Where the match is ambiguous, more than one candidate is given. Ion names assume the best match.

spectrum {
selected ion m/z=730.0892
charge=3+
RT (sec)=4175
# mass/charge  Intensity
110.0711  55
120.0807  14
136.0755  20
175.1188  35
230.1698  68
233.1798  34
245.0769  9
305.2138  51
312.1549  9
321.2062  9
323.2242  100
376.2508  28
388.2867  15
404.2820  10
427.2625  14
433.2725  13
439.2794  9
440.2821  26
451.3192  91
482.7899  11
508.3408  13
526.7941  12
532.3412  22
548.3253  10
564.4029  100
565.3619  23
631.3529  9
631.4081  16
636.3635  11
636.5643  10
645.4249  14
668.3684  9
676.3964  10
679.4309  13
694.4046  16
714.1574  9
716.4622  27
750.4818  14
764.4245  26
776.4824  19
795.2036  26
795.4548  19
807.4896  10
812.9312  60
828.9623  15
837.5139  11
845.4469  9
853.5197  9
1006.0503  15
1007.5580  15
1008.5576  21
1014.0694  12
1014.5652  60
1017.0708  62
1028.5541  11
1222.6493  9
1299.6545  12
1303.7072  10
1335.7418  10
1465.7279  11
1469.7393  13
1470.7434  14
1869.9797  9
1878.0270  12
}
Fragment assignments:
ion	m/z
immonium H	110.07
tag ion	305.21
b1	376.25
b6^2+	427.26
b2	433.27
y1	451.32
y5^2+	482.79
b3	532.34
b8^2+	548.33
y2	564.40
b4	645.42
y8^2+	668.37
y3	679.43
b5	716.46
b12^2+	812.93
y11^2+	828.96
b6	853.52
y7	1222.65
y8	1335.74
Call: [TMTpro]-AGVLAHLEEERDLK[TMTpro] [firm, 99%]
Mods: a TMTpro tag on the N-terminus and a TMTpro tag on K14 | Chemical formula: C84[13C]14H164N22[15N]4O29 | Monoisotopic mass: 2187.2509 Da

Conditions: The sample was taken from Homo sapiens. The sample was digested using trypsin. Instrument = Orbitrap Exploris 480; fragmentation = HCD.